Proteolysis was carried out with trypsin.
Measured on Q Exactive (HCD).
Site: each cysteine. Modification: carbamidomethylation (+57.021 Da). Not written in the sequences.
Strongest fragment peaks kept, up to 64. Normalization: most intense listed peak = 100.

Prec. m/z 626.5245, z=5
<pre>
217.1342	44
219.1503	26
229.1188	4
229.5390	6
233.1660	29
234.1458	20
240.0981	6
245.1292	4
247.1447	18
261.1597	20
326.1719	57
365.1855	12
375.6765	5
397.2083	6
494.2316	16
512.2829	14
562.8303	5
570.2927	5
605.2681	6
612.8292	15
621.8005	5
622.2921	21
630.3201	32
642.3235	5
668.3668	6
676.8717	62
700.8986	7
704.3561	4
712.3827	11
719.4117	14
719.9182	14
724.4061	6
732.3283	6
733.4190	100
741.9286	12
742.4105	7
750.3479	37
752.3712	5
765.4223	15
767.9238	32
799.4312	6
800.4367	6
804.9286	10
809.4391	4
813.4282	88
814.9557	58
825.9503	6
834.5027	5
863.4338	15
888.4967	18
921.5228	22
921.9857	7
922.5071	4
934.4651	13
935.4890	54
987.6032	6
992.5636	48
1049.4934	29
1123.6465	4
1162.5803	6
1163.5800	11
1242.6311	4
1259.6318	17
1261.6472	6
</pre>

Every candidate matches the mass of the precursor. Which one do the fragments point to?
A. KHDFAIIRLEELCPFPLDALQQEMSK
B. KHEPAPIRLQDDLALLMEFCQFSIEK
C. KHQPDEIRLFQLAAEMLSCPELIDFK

KHDFAIIRLEELCPFPLDALQQEMSK, listed as A. How many b and y ions match? 17 for A, 0 for B and 0 for C.

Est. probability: 99%
Peak assignments:
217.13 → int. PF-CO
229.12 → int. LD
234.15 → y2
245.13 → int. PF
326.17 → int. PLD
365.19 → y3
375.68 → y6(2+)
397.21 → int. PLDA
494.23 → y4
570.29 → int. PFPLD
605.27 → y5-NH3
621.80 → y11-NH3(2+)
622.29 → y5
630.32 → y11(2+)
668.37 → b11-NH3(2+)
676.87 → b11(2+)
712.38 → b6
724.41 → b12-H2O(2+)
732.33 → y6-H2O
733.42 → b12(2+)
750.35 → y6
813.43 → b13(2+)
863.43 → y7
934.47 → y8
935.49 → b15(2+)
1049.49 → y9
1162.58 → y10
1259.63 → y11